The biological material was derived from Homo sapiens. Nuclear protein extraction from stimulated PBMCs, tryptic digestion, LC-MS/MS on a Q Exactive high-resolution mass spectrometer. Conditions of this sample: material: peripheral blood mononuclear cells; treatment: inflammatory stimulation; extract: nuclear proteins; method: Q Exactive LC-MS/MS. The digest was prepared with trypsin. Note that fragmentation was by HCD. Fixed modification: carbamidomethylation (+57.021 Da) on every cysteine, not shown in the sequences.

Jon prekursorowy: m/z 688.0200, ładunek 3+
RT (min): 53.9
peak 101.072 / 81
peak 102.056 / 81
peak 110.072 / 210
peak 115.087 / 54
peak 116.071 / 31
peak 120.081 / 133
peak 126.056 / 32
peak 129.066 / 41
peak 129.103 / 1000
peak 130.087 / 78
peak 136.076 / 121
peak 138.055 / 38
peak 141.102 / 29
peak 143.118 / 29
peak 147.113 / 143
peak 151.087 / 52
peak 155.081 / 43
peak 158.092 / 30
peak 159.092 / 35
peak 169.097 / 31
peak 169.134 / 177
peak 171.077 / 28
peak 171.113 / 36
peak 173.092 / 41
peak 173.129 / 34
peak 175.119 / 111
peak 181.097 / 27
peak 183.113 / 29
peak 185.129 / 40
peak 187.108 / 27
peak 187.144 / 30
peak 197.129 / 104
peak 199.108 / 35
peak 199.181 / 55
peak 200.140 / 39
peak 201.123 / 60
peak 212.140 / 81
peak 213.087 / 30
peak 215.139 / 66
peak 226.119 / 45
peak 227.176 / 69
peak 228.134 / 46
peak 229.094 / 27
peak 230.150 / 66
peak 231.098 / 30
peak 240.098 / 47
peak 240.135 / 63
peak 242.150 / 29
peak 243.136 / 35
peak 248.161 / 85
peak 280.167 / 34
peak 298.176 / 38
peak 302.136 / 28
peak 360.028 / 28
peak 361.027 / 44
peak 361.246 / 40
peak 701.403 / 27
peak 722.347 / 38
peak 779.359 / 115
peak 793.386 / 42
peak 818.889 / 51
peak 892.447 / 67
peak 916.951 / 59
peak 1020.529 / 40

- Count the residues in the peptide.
  A total of 18 residues.

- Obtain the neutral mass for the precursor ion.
  2061.038 Da, the result of (m/z minus 1.00728) times 3.

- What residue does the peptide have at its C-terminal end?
  Lysine, symbol K.

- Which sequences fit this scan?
  KTPVTEQEEKLGMDDLTK, 0.99

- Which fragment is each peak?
  147.11 → y1
248.16 → y2
361.25 → y3
722.35 → y6
779.36 → y7
892.45 → y8
1020.53 → y9
818.89 → y14^2
916.95 → y16^2
230.15 → b2
129.10 → y1-18
130.09 → y1-17
116.07 → y2-17^2
212.14 → b2-18
101.07 → immonium Q
102.06 → immonium E